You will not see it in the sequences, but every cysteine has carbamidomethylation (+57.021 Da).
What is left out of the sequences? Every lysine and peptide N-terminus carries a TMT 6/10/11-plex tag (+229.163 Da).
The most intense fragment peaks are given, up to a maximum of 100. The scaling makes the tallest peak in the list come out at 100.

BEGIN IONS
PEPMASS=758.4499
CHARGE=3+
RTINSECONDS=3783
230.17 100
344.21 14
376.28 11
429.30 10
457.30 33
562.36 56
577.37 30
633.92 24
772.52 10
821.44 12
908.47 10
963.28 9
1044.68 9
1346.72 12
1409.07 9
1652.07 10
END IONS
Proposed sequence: NLLKPEIVSSGDWK (99%)
PTMs: only the fixed ones | Chemical formula: C96[13C]12H176N21[15N]3O28 | Theoretical neutral mass: 2272.3400 Da | Error: -5.3 ppm | Matched intensity: 87% | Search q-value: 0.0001 | Neutral mass: 2272.328 Da | Order not fixed by the main ion series: L3-K4, P5-E6, S10-D12
Fragment annotation:
y1	376.28
y2	562.36
y5	821.44
y6	908.47
y10	1346.72
b1	344.21
b2	457.30
b6++	577.37
b7++	633.92
a2	429.30
whole tag	230.17

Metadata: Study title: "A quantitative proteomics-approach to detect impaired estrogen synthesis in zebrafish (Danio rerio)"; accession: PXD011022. The sample was prepared from Danio rerio. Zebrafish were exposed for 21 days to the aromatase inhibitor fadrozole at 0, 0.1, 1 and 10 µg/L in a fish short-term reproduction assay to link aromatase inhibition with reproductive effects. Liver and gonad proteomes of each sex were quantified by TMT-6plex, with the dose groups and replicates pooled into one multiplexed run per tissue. Conditions of this sample: material: liver; time: 21 days exposure. The protease used was trypsin. Acquired on Q Exactive.